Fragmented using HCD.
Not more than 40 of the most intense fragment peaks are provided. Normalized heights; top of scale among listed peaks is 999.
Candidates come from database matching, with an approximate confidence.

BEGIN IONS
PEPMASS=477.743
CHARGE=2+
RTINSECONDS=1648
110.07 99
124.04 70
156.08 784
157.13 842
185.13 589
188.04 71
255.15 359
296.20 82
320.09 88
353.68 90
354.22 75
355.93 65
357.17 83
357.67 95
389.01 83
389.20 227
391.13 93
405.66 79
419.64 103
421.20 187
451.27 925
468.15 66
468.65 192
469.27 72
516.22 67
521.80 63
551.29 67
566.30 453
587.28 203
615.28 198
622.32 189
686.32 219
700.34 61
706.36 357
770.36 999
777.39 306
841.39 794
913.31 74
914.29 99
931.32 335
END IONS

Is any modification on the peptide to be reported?
Yes, this peptide has oxidation on M4.

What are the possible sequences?
IAGM(+15.99)DPVVH (prob. 99%)

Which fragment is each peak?
156.08 = y1 | 255.15 = y2 | 354.22 = y3 | 451.27 = y4 | 566.30 = y5 | 357.17 = y6^2 | 770.36 = y7 | 841.39 = y8 | 421.20 = y8^2 | 185.13 = b2 | 700.34 = b7 | 706.36 = y7-CH4SO | 777.39 = y8-CH4SO | 389.20 = y8-CH4SO^2 | 157.13 = a2 | 296.20 = int. PVV | 320.09 = int. GM(+15.99)D | 391.13 = int. AGM(+15.99)D | 110.07 = Imm-H

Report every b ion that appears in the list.
b2 and b7.

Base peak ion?
m/z 770.36: y7, the last 7 residues (GMDPVVH), charge 1+.

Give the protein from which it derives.
4'-phosphopantetheine phosphatase (PANK4, Q9NVE7), residues 672 to 680.